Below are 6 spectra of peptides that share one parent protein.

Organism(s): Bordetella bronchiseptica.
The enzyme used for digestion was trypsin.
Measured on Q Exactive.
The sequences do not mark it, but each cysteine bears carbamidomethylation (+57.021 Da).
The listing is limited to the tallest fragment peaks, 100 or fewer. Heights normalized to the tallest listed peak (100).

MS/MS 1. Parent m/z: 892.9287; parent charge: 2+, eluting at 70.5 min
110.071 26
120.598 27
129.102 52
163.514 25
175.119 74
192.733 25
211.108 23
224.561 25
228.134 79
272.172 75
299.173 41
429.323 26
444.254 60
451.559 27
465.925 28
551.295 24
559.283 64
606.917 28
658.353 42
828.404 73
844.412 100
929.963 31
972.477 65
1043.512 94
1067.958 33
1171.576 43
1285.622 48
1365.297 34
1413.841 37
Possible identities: {"LNASNNQAQGEVDATPR": "confident"}
What each peak is:
y1: 175.119
y2: 272.172
y4: 444.254
y5: 559.283
y6: 658.353
y8: 844.412
y9: 972.477
y10: 1043.512
y11: 1171.576
y12: 1285.622
b2: 228.134
b3: 299.173
b2-NH3: 211.108

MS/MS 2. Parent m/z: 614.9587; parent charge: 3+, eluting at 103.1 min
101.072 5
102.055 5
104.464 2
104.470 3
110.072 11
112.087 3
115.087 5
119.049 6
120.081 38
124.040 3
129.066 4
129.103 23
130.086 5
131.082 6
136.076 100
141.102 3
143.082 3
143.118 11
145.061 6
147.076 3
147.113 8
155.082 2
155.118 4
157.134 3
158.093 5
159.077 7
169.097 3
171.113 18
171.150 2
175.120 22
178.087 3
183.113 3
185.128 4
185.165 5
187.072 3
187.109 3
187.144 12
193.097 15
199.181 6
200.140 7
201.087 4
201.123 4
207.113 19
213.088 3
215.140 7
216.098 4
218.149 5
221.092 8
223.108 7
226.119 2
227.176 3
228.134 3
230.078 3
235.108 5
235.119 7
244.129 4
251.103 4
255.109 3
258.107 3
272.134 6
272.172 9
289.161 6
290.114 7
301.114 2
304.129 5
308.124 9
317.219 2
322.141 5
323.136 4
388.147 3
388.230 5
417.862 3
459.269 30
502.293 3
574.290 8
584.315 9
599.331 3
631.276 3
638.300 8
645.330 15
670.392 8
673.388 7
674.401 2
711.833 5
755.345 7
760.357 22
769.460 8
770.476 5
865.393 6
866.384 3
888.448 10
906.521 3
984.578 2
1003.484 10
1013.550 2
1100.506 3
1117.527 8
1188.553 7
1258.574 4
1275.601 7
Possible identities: {"IGYSFSANDKDADAVNR": "confident"}
What each peak is:
y1: 175.120
y2: 289.161
y3: 388.230
y4: 459.269
y5: 574.290
y6: 645.330
y7: 760.357
y8: 888.448
y9: 1003.484
y10: 1117.527
y11: 1188.553
y12: 1275.601
y12++: 638.300
y13++: 711.833
y14++: 755.345
y16++: 865.393
b2: 171.113
y1-NH3: 158.093
y2-NH3: 272.134
y10-NH3: 1100.506
y12-NH3: 1258.574
a2: 143.118
SA-CO internal: 131.082
SA internal: 159.077
DA internal: 187.072
GY-CO internal: 193.097
SF-CO internal: 207.113
GY internal: 221.092
YS-CO internal: 223.108
ND internal: 230.078
SF internal: 235.108
DK internal: 244.129
YS internal: 251.103
ADA internal: 258.107
GYS-H2O internal: 290.114
AND internal: 301.114
SFS-H2O internal: 304.129
GYS internal: 308.124
SFS internal: 322.141
SAND internal: 388.147
immonium R-NH3: 112.087
immonium F: 120.081
immonium Y: 136.076

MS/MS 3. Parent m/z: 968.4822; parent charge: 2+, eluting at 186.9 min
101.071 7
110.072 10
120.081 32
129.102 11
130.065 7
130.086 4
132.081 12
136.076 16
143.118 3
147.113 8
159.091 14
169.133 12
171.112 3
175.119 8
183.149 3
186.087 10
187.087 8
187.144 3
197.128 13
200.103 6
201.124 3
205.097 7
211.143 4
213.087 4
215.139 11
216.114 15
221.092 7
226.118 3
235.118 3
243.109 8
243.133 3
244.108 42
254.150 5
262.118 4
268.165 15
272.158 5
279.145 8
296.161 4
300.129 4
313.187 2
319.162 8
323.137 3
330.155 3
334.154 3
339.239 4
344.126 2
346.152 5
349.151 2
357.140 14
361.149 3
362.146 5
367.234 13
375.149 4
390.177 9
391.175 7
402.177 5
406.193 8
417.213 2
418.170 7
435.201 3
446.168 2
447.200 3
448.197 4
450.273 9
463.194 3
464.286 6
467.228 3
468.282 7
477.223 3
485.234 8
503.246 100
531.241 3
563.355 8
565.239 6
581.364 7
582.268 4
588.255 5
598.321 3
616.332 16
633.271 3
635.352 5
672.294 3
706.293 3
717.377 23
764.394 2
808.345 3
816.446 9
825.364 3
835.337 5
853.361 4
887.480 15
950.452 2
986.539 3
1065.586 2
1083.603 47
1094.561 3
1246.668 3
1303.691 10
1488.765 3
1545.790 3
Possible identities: {"GWFGGQGYPVAVTLPSGDK": "confident"}
What each peak is:
y1: 147.113
y3: 319.162
y4: 406.193
y5: 503.246
y6: 616.332
y7: 717.377
y8: 816.446
y9: 887.480
y11: 1083.603
y12: 1246.668
y13: 1303.691
y15: 1488.765
y16: 1545.790
b2: 244.108
b3: 391.175
b4: 448.197
b6: 633.271
b8: 853.361
y1-H2O: 129.102
y1-NH3: 130.086
y5-H2O: 485.234
y6-H2O: 598.321
y11-H2O: 1065.586
y16-H2O++: 764.394
b7-H2O: 672.294
a2: 216.114
a8: 825.364
VA-CO internal: 143.118
PV-CO internal: 169.133
VA internal: 171.112
LP-CO internal: 183.149
GQ internal: 186.087
TL-CO internal: 187.144
PV internal: 197.128
VT internal: 201.124
FG internal: 205.097
LP internal: 211.143
TL internal: 215.139
GY internal: 221.092
GGQ internal: 243.109
AVT-H2O internal: 254.150
FGG internal: 262.118
PVA internal: 268.165
AVT internal: 272.158
GGQG internal: 300.129
WF internal: 334.154
QGY internal: 349.151
PSGD internal: 357.140
PVAV internal: 367.234
FGGQ internal: 390.177
GYPV internal: 417.213
PVAVT internal: 468.282
PVAVTL internal: 581.364
immonium Q: 101.071
immonium F: 120.081
immonium Y: 136.076
immonium W: 159.091

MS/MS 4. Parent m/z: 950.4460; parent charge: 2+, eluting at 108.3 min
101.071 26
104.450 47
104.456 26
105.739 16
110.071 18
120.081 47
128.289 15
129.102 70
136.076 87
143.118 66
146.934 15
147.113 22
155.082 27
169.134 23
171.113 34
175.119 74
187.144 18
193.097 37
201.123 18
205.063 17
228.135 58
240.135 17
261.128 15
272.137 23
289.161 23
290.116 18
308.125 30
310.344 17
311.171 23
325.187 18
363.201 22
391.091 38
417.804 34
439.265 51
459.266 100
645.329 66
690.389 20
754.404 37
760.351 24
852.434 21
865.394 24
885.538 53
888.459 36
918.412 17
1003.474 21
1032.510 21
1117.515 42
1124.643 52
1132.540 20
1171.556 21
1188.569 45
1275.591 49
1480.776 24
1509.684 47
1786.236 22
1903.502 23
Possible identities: {"GIGYSFSANDKDADAVNR": "confident"}
What each peak is:
y1: 175.119
y2: 289.161
y4: 459.266
y6: 645.329
y7: 760.351
y8: 888.459
y9: 1003.474
y10: 1117.515
y11: 1188.569
y12: 1275.591
y14: 1509.684
y16++: 865.394
b2: 171.113
b3: 228.135
y2-NH3: 272.137
y11-NH3: 1171.556
a2: 143.118
GYS internal: 308.125
immonium F: 120.081
immonium Y: 136.076

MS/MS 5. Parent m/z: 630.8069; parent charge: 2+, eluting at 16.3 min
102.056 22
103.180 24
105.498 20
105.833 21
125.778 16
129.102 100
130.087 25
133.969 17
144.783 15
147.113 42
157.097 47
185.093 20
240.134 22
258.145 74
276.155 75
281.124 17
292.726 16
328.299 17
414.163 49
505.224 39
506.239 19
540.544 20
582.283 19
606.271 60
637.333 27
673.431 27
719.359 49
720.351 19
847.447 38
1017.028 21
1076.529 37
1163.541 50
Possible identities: {"PSNDKLTGGDEK": "confident"}
What each peak is:
y1: 147.113
y2: 276.155
y5: 505.224
y6: 606.271
y7: 719.359
y8: 847.447
y10: 1076.529
y11: 1163.541
y11++: 582.283
b2: 185.093
b4: 414.163
y1-H2O: 129.102
y1-NH3: 130.087
y2-H2O: 258.145
b3-H2O: 281.124
b6-H2O: 637.333
a2: 157.097
immonium E: 102.056

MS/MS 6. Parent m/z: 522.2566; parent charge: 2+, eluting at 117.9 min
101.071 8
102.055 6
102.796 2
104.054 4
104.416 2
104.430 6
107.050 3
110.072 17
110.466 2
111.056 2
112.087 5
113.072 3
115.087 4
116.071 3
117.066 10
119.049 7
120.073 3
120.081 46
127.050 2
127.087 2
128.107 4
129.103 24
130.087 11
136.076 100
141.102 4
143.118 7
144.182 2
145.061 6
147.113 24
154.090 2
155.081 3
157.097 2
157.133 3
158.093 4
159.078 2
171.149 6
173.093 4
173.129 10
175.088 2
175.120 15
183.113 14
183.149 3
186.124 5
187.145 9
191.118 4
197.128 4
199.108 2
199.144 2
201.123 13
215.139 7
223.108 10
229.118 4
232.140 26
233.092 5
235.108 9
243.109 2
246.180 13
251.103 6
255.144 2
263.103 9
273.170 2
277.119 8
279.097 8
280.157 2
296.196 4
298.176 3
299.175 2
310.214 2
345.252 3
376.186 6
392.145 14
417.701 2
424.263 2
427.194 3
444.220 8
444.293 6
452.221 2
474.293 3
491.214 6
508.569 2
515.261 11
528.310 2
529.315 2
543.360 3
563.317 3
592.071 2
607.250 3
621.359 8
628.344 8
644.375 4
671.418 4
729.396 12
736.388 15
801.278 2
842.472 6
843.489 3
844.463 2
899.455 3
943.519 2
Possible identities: {"GSYDFEVVK": "confident"}
What each peak is:
y1: 147.113
y2: 246.180
y3: 345.252
y4: 474.293
y5: 621.359
y6: 736.388
y7: 899.455
b2: 145.061
y1-H2O: 129.103
y1-NH3: 130.087
b2-H2O: 127.050
a2: 117.066
FEV internal: 376.186
DFE internal: 392.145
DFEV internal: 491.214
immonium E: 102.055
immonium F: 120.081
immonium Y: 136.076

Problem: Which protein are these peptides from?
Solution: N-acetyltransferase YedL (L490_3623, A0ABR4RMM7).

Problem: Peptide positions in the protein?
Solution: GIGYSFSANDKDADAVNR (180-197), IGYSFSANDKDADAVNR (181-197), LNASNNQAQGEVDATPR (229-245), GSYDFEVVK (251-259), GWFGGQGYPVAVTLPSGDK (270-288), PSNDKLTGGDEK (329-340).

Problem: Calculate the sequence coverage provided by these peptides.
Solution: 75 out of 387 residues (19%).